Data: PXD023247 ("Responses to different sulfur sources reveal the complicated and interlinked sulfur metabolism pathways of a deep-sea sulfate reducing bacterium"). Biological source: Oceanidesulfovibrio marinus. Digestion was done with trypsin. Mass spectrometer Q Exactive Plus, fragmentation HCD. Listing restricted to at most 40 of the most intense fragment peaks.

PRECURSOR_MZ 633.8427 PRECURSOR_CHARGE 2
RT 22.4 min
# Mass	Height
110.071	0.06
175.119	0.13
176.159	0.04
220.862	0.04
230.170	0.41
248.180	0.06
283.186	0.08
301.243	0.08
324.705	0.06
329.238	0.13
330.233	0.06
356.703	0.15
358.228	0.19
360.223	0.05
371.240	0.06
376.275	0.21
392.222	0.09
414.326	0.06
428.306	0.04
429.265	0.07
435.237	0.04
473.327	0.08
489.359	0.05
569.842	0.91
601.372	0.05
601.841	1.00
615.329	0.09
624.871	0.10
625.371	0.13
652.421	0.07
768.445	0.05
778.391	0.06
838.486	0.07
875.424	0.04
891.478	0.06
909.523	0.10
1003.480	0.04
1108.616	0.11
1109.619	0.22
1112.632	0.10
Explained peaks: 175.119 y1, 435.237 y3, 329.238 b1, 371.240 y3-CH4SO, 768.445 b5-CH4SO, 301.243 a1, 414.326 a2, 601.841 p-CH4SO++, 230.170 whole tag
Peptide call: [+229.1629]-VIM[+15.9949]QDM[+15.9949]LR
Assignment confidence: probable, 90%
Calculated mass: 1265.6675 Da
Precursor mass error: +2.7 ppm
Matched intensity: 36%
Backbone bonds with an ion: 3 of 7
From protein: 2,3-bisphosphoglycerate-independent phosphoglycerate mutase (gpmI, A0ABX6NBA1)
Protein positions: 77-84
Measured neutral mass: 1265.671 Da